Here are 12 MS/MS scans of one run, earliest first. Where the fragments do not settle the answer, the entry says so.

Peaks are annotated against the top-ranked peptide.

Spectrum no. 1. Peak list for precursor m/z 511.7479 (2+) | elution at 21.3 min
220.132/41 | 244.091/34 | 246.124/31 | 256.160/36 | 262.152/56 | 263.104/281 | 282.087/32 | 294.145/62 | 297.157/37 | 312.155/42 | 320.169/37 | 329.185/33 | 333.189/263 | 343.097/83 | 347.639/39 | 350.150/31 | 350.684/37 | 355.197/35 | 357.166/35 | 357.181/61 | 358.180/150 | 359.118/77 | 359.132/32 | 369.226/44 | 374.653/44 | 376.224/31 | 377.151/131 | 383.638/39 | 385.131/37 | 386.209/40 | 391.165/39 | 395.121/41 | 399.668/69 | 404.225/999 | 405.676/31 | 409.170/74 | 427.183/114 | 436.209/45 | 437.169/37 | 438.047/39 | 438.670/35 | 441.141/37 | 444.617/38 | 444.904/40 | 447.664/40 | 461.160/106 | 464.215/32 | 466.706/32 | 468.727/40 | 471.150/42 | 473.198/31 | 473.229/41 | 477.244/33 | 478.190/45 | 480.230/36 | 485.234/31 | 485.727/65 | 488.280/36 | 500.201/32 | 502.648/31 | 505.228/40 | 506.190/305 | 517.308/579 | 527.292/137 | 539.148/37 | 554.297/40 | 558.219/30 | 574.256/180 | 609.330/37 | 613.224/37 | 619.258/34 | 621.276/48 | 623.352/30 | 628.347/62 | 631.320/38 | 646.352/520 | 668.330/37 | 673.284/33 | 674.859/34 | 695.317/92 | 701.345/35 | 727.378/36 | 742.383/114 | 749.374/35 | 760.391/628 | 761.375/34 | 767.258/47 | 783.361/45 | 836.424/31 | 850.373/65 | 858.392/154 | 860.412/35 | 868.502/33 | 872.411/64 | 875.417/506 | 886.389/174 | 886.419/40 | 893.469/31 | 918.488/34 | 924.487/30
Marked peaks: 760.391 -> y5+ | 517.308 -> y3+ | 875.417 -> y6+ | 506.190 -> b4+ | 263.104 -> b2+ | 858.392 -> y6-NH3+ | 742.383 -> y5-H2O+
Peptide call: FDDQWRR, probability 25%; alternatively FDQDWRR, probability 10%
These differ by one swap of neighbours.
Neutral mass: 1021.481 Da

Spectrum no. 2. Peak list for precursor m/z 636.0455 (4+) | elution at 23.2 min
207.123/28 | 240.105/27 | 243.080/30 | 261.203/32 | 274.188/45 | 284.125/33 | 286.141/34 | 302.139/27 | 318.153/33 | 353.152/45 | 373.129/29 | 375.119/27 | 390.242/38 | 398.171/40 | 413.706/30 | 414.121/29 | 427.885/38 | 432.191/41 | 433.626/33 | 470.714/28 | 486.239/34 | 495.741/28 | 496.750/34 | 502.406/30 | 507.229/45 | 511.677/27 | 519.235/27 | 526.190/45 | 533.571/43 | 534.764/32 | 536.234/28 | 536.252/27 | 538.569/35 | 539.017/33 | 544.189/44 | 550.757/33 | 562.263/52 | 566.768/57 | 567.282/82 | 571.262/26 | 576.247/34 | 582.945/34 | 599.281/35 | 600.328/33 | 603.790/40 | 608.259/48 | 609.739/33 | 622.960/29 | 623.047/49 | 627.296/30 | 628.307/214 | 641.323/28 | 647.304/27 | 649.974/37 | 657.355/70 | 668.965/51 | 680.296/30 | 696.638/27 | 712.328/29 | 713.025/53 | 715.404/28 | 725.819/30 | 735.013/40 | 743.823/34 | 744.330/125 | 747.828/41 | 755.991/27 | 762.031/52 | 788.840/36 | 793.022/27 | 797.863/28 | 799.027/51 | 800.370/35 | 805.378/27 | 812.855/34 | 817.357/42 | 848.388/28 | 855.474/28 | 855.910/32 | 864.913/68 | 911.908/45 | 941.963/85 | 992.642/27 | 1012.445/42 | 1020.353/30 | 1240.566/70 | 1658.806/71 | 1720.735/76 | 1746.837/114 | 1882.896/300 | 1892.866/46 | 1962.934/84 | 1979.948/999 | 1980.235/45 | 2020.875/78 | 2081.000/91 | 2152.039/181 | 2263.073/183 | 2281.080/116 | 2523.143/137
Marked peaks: 1979.948 -> y17+ | 1882.896 -> y16+ | 628.307 -> y16+++ | 2263.073 -> y20-H2O+ | 2152.039 -> y19+ | 2281.080 -> y20+ | 2081.000 -> y18+ | 941.963 -> y16++ | 1962.934 -> y17-NH3+ | 1658.806 -> y14+ | 657.355 -> y11++ | 864.913 -> y15-NH3++ | 799.027 -> b21+++ | 507.229 -> int. PHSGQ | 603.790 -> y21++++ | 600.328 -> y10++ | 243.080 -> b2-H2O+
Peptide call: EMEATPHSGQC(cam)NHGRPTYVELK, probability 90%
PTMs: carbamidomethylation on C11
Theoretical neutral mass: 2540.1536 Da
Error: -0.3 ppm
Neutral mass: 2540.153 Da

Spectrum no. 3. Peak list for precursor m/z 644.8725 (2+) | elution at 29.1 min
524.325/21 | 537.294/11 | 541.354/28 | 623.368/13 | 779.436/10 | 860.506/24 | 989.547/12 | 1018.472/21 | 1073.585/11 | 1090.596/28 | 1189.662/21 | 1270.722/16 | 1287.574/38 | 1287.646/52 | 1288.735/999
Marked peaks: 1288.735 -> prec+ | 1090.596 -> y9+ | 541.354 -> y4+ | 860.506 -> y7+ | 524.325 -> y4-NH3+ | 1189.662 -> y10+ | 989.547 -> y8+
Peptide call: VVTETAFPLRR, probability 90%
PTMs: none
Theoretical neutral mass: 1287.7299 Da
Error: +0.4 ppm
Neutral mass: 1287.730 Da

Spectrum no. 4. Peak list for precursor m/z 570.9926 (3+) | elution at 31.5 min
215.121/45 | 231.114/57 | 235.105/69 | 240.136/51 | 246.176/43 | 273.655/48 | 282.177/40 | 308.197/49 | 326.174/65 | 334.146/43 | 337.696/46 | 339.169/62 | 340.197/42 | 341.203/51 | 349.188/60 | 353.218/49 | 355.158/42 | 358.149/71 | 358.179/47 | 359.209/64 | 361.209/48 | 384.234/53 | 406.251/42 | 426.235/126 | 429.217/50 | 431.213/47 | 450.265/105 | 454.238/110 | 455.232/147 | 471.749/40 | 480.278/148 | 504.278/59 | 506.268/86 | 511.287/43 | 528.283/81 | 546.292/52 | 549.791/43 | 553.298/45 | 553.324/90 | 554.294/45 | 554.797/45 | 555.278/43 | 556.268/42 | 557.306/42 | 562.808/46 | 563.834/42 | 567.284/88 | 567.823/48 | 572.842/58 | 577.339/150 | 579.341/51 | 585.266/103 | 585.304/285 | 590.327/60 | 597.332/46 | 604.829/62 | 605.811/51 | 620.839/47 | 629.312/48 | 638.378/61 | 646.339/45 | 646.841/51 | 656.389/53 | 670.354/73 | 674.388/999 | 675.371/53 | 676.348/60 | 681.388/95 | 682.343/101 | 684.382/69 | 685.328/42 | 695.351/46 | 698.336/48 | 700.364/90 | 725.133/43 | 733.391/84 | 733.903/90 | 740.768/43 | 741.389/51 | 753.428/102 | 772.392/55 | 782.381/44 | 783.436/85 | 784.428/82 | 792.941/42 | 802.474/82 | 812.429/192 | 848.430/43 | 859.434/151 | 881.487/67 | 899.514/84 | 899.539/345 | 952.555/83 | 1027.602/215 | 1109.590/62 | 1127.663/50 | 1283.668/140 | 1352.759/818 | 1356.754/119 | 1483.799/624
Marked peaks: 674.388 -> y6+ | 1352.759 -> y13+ | 1483.799 -> y14+ | 899.539 -> y8+ | 585.304 -> b5+ | 1027.602 -> y10+ | 812.429 -> b8+ | 577.339 -> y5+ | 480.278 -> y4+ | 450.265 -> y8++ | 733.903 -> y14-NH3++ | 783.436 -> y15-NH3++ | 733.391 -> b14++ | 952.555 -> y9-H2O+ | 802.474 -> y7+ | 528.283 -> int. PPSFV | 684.382 -> b6+ | 235.105 -> int. SF | 359.209 -> b3+ | 231.114 -> int. VM | 656.389 -> y6-H2O+ | 341.203 -> b3-H2O+ | 741.389 -> b7+ | 567.823 -> b11++ | 337.696 -> y6++ | 246.176 -> y2+ | 557.306 -> a5+ | 563.834 -> y11++
Peptide call: KVMPEVGAPKPPSFVK, probability 99%
PTMs: none
Theoretical neutral mass: 1709.9538 Da
Error: +1.2 ppm
Neutral mass: 1709.956 Da

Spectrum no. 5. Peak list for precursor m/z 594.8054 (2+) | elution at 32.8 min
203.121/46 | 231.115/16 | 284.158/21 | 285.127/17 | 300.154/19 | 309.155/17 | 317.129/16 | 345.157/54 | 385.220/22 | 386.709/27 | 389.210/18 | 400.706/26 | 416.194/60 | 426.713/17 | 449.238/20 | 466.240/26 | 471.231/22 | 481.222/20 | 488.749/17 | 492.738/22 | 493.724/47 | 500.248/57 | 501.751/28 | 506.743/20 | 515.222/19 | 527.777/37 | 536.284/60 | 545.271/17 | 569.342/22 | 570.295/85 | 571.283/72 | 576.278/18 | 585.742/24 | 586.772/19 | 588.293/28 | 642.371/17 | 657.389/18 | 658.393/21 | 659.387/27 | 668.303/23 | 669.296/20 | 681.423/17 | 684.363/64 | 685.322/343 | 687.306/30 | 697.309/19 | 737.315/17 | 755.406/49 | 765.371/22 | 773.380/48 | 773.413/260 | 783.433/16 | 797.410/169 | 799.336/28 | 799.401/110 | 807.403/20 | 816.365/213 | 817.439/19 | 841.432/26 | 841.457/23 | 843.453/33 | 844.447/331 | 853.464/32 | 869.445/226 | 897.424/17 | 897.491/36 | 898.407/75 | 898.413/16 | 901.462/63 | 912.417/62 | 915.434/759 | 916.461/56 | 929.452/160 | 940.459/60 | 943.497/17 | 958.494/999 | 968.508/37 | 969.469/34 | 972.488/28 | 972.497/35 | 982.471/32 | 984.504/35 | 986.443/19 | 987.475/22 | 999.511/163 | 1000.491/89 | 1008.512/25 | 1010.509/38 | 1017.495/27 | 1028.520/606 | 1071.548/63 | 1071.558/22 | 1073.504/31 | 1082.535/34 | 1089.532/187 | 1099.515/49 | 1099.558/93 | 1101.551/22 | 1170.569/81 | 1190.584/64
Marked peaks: 958.494 -> y9+ | 915.434 -> b8+ | 1028.520 -> b9+ | 844.447 -> y8+ | 773.413 -> y7+ | 1089.532 -> y10+ | 1099.558 -> b10+ | 898.407 -> b8-NH3+ | 416.194 -> b4+ | 500.248 -> int. DRLD | 345.157 -> b3+ | 755.406 -> y7-H2O+ | 203.121 -> a2+ | 1010.509 -> b9-H2O+ | 1082.535 -> b10-NH3+ | 400.706 -> b7++ | 471.231 -> y9-NH3++ | 1071.558 -> a10+ | 385.220 -> int. DRL | 658.393 -> y6+ | 300.154 -> int. DLA | 389.210 -> y4+ | 545.271 -> y10++ | 897.424 -> b8-H2O+ | 231.115 -> b2+ | 317.129 -> int. MNA
Peptide call: VMNADRLDLAA, probability 99%
PTMs: none
Theoretical neutral mass: 1187.5969 Da
Error: -0.5 ppm
Neutral mass: 1187.596 Da

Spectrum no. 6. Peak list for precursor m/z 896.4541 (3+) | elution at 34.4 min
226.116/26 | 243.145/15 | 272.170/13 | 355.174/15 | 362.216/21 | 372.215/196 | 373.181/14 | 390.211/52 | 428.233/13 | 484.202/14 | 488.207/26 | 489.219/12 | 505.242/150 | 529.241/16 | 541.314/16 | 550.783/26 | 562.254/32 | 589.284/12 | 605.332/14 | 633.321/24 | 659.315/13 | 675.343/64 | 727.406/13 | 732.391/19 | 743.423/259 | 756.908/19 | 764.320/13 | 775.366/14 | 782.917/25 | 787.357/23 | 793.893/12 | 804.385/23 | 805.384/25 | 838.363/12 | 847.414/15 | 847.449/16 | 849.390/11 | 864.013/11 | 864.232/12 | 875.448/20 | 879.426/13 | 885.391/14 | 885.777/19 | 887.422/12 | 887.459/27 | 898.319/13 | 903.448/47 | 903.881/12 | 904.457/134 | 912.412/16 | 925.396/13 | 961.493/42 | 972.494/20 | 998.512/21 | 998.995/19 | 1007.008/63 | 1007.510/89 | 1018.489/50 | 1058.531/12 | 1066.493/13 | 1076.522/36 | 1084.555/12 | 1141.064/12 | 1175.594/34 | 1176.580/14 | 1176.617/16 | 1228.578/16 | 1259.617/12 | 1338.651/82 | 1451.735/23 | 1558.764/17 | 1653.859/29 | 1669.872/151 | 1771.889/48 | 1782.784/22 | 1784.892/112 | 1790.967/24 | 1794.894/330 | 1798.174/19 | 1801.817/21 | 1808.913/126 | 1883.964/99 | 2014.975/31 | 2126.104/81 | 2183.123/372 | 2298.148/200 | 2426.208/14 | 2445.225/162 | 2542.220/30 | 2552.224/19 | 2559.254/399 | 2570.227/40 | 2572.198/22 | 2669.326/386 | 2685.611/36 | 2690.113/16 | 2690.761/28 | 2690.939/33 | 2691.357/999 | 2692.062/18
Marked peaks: 2559.254 -> y23+ | 2183.123 -> y20+ | 743.423 -> y6+ | 2298.148 -> y21+ | 372.215 -> y6++ | 2445.225 -> y22+ | 1669.872 -> y15+ | 505.242 -> b4+ | 1784.892 -> y16+ | 1883.964 -> y17+ | 1007.510 -> y18++ 13C | 2126.104 -> y19+ | 675.343 -> b6+ | 1007.008 -> y18++ | 390.211 -> b3+ | 1018.489 -> b9+ | 903.448 -> b8+ | 562.254 -> b5+ | 2542.220 -> y23-NH3+ | 488.207 -> b4-NH3+ | 226.116 -> b2-NH3+ | 550.783 -> y9++ | 804.385 -> b7+ | 787.357 -> b7-NH3+ | 998.512 -> y18-NH3++ | 362.216 -> a3+ | 541.314 -> y4-NH3+ | 529.241 -> b10-H2O++ | 243.145 -> b2+ | 373.181 -> b3-NH3+ | 428.233 -> y3-NH3+ | 1141.064 -> y21-NH3++
Peptide call: KNFDGLEVDGTVAQINQDGQLNRR, probability 90%
PTMs: none
Theoretical neutral mass: 2686.3423 Da
Error: -0.7 ppm
Neutral mass: 2686.340 Da

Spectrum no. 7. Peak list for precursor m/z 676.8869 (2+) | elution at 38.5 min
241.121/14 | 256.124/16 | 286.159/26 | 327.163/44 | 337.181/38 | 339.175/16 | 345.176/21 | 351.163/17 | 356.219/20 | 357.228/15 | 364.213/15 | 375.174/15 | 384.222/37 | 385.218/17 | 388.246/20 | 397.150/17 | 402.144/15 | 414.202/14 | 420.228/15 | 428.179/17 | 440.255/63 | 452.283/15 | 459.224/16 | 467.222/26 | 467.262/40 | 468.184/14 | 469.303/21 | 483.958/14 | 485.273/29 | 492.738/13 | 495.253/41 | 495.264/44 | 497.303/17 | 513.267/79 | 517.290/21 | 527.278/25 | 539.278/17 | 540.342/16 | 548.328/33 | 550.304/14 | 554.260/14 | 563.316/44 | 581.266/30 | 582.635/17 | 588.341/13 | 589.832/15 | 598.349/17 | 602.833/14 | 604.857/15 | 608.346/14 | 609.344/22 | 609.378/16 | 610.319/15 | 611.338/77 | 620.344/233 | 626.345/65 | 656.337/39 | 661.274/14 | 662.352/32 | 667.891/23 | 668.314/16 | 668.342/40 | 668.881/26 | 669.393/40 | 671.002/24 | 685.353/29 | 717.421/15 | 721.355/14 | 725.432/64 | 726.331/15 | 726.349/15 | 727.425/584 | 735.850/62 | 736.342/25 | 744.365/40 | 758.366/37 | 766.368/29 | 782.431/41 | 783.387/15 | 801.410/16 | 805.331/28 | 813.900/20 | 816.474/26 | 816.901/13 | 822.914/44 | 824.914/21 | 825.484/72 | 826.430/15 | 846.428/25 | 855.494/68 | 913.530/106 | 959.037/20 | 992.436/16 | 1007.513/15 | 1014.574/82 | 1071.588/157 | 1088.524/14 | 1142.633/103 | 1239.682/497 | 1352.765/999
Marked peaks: 1352.765 -> prec+ | 727.425 -> y6+ | 1239.682 -> y12+ | 620.344 -> y12++ | 1071.588 -> y10+ | 913.530 -> y8+ | 1142.633 -> y11+ | 1014.574 -> y9+ | 513.267 -> int. PAGTSV | 611.338 -> y12-H2O++ | 626.345 -> b7+ | 440.255 -> b5+ | 563.316 -> y11-NH3++ | 527.278 -> b6+ | 667.891 -> prec-H2O++ | 517.290 -> y4+ | 345.176 -> int. GTSV | 364.213 -> y6++ | 608.346 -> b7-H2O+
Peptide call: IPAGTSVPIVWGR, probability 99%
PTMs: none
Theoretical neutral mass: 1351.7612 Da
Error: -1.5 ppm
Neutral mass: 1351.759 Da

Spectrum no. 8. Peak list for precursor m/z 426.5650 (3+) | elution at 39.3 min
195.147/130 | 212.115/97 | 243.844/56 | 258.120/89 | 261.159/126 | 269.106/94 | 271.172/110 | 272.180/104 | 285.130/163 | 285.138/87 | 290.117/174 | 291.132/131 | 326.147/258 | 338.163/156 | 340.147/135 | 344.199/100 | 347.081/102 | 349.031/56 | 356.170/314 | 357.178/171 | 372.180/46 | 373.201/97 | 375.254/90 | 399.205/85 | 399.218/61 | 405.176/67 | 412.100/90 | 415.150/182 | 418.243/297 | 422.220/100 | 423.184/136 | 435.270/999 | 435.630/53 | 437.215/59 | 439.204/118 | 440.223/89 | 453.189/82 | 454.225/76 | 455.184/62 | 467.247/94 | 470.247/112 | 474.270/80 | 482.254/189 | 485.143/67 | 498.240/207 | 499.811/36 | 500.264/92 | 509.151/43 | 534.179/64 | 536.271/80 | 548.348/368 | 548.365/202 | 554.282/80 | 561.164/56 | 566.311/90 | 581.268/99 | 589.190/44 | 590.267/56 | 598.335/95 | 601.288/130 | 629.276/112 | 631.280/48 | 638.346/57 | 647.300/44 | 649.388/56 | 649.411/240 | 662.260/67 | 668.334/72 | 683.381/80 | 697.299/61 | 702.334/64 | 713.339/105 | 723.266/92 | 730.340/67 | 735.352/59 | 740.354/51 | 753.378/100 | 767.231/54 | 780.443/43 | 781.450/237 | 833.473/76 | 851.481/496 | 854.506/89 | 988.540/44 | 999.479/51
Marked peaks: 435.270 -> y3+ | 851.481 -> y7+ | 548.348 -> y4+ | 356.170 -> int. AFH | 418.243 -> y3-NH3+ | 649.411 -> y5+ | 498.240 -> b5+ | 601.288 -> a6+ | 629.276 -> b6+ | 271.172 -> y2-NH3+ | 422.220 -> b8++ | 833.473 -> y7-H2O+ | 730.340 -> b7+ | 702.334 -> a7+ | 988.540 -> y8+ | 780.443 -> y6+
Peptide call: AAFHAMTLFLR, probability 99%
PTMs: none
Theoretical neutral mass: 1276.6750 Da
Error: -1.5 ppm
Neutral mass: 1276.673 Da

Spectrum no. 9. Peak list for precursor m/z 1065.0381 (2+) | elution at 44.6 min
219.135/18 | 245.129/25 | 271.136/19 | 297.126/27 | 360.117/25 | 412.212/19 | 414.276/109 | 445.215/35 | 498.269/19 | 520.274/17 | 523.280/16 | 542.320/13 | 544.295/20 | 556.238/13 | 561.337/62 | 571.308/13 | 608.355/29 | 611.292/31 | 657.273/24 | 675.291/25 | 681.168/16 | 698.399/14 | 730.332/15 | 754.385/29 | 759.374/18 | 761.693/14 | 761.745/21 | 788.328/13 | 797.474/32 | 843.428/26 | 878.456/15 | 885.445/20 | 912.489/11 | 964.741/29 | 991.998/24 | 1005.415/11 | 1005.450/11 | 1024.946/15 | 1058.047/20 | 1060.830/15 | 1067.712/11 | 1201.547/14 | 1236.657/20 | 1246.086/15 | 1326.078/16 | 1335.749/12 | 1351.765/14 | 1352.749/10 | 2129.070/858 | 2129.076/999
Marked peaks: 2129.076 -> prec+ | 414.276 -> y4+ | 561.337 -> y5+ | 445.215 -> b4+ | 797.474 -> y7+ | 245.129 -> b2+ | 675.291 -> b6+ | 991.998 -> b18++ | 878.456 -> y16++ | 698.399 -> y6+ | 788.328 -> b7-H2O+ | 556.238 -> b5-H2O+ | 912.489 -> y8+ | 1005.450 -> b9+
Peptide call: FPEAETMQAIVDVHFPGIK, probability 90%
PTMs: none
Theoretical neutral mass: 2128.0663 Da
Error: -2.2 ppm
Neutral mass: 2128.062 Da

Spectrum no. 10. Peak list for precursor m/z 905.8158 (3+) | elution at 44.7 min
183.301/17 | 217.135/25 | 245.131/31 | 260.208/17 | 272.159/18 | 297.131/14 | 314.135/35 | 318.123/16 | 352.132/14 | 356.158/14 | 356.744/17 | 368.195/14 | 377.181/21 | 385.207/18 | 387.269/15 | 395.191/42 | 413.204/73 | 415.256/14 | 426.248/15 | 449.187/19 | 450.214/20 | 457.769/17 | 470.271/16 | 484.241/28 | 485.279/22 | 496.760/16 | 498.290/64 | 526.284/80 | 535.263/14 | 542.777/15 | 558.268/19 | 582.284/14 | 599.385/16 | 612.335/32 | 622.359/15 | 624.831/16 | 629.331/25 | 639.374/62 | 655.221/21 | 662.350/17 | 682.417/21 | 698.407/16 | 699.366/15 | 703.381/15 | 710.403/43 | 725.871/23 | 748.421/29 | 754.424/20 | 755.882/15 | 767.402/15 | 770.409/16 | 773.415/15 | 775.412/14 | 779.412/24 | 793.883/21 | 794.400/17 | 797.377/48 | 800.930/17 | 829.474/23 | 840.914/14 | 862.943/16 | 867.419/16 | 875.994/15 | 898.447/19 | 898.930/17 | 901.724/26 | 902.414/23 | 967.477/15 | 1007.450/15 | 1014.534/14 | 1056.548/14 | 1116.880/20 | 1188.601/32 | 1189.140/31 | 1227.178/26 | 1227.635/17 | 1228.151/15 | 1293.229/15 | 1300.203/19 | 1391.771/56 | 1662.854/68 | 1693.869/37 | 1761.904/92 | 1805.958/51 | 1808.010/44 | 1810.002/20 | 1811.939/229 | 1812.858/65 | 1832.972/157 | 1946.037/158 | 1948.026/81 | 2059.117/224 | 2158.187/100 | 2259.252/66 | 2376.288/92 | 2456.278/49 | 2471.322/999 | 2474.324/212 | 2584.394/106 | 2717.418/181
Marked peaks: 2471.322 -> y22+ | 2059.117 -> y18+ | 1946.037 -> y17+ | 1832.972 -> y16+ | 2584.394 -> y23+ | 2158.187 -> y19+ | 1761.904 -> y15+ | 526.284 -> int. PDTVL | 413.204 -> int. PDTV | 1662.854 -> y14+ | 2259.252 -> y20+ | 639.374 -> int. PDTVLI | 797.377 -> y6+ | 314.135 -> int. PDT | 245.131 -> b2+ | 484.241 -> y8++ | 1227.178 -> y22-H2O++ | 217.135 -> a2+ | 725.871 -> b13-NH3++ | 558.268 -> b5+ | 1227.635 -> y22-NH3++ | 624.831 -> y11++ | 770.409 -> b7+ | 967.477 -> y8+ | 767.402 -> y13++
Peptide call: MLPDTVLIAVEERPALAVWQNHGR, probability 99%
PTMs: none
Theoretical neutral mass: 2714.4326 Da
Error: -2.6 ppm
Neutral mass: 2714.426 Da

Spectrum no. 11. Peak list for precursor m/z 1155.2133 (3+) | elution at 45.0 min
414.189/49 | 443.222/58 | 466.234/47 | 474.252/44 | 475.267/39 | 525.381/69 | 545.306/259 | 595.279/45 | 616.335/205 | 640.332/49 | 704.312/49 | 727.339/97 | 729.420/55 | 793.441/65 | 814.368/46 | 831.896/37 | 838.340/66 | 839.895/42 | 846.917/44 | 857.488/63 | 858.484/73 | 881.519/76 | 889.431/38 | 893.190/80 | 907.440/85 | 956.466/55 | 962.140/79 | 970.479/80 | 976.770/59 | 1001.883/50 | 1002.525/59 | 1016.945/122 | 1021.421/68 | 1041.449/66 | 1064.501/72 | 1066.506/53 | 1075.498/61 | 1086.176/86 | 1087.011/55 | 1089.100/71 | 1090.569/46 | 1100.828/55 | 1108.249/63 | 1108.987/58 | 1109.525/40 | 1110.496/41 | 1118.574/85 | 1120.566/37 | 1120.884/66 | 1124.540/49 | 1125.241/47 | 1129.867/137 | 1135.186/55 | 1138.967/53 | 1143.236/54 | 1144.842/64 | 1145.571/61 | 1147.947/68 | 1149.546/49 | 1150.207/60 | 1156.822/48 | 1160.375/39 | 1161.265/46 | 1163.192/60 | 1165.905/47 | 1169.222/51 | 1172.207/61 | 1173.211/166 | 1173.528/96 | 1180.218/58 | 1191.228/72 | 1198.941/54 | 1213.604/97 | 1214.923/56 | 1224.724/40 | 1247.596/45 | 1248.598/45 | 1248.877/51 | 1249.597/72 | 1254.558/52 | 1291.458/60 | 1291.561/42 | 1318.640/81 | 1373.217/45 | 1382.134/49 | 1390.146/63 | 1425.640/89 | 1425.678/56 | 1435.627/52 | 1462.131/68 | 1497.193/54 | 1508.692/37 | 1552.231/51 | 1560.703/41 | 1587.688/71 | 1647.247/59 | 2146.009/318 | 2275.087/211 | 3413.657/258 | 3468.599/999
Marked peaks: 2146.009 -> b19+ | 545.306 -> y5+ | 616.335 -> y6+ | 1016.945 -> b18++ | 1173.528 -> b21++ | 1118.574 -> y10+ | 1318.640 -> y12+ | 970.479 -> y18-H2O++ | 1064.501 -> b19-H2O++ | 857.488 -> y8+ | 729.420 -> y7+ | 1149.546 -> prec-NH3+++ | 1247.596 -> y11+ | 1248.598 -> y11+ 13C
Peptide call: GTLFFC(cam)DTHVNVDPTAEQIAEC(cam)TQLAAEAVR, probability 90%
PTMs: carbamidomethylation on C6 and carbamidomethylation on C22
Theoretical neutral mass: 3462.6184 Da
Error: -0.1 ppm
Neutral mass: 3462.618 Da

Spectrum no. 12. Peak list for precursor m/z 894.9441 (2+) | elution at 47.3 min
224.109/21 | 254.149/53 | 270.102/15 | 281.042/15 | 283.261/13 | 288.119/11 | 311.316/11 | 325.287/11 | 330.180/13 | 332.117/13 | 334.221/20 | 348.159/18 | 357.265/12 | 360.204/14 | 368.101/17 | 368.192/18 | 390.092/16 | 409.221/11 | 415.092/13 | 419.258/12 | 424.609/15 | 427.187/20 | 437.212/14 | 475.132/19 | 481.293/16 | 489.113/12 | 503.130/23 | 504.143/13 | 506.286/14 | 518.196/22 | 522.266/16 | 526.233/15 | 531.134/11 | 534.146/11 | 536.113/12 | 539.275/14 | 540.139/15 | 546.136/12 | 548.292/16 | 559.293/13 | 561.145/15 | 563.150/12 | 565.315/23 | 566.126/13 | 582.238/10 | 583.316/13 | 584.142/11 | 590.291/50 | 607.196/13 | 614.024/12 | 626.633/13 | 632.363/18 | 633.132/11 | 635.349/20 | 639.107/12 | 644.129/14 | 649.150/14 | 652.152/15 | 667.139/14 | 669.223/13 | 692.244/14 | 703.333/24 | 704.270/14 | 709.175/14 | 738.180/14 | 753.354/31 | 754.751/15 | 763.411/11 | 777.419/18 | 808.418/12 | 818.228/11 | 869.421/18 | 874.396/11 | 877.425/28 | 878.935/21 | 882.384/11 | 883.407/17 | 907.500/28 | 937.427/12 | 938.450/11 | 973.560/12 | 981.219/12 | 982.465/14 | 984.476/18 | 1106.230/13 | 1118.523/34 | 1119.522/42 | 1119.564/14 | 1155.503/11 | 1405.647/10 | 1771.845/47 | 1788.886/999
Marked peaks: 1788.886 -> prec+ | 254.149 -> b3-H2O+ | 590.291 -> y5+ | 1119.522 -> y9+ 13C | 1118.523 -> y9+ | 753.354 -> y6+ | 907.500 -> b9+ | 360.204 -> y3+ | 583.316 -> b6-NH3+ | 882.384 -> y7+
Peptide call: GITINTAHVEYETANR, probability 90%
PTMs: none
Theoretical neutral mass: 1787.8802 Da
Error: -3.7 ppm
Neutral mass: 1787.874 Da

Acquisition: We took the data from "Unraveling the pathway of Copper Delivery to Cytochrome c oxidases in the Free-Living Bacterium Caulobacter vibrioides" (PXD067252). Organism of origin: Caulobacter vibrioides NA1000. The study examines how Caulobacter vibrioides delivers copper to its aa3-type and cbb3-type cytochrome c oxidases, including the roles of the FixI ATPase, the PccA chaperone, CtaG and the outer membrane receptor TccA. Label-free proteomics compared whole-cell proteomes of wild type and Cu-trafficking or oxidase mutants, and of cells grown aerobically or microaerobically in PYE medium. Enzymatic digestion was performed using trypsin. Acquisition was done on timsTOF Pro.